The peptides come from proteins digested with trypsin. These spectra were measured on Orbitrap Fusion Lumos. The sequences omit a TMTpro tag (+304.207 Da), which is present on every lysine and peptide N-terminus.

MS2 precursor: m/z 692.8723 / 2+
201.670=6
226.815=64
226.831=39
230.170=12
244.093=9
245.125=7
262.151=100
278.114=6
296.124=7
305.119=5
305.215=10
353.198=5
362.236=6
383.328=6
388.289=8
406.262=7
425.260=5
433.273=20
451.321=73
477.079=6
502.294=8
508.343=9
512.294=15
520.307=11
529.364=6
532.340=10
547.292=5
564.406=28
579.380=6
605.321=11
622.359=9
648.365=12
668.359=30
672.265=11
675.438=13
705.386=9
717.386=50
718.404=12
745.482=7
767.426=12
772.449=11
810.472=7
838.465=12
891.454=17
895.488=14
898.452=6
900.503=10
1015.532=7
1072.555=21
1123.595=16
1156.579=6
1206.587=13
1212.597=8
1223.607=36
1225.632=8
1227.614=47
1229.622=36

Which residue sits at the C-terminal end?
Arginine [R].

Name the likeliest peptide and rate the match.
TFDVAGIDSR
Confidence: 0.99
Next best: none in contention

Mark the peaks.
262.151 y2; 717.386 y7; 668.359 b3; 1123.595 b8; 895.488 b6; 767.426 b4; 838.465 b5; 305.215 whole tag; 406.262 b1; 810.472 a5; 245.125 y2-NH3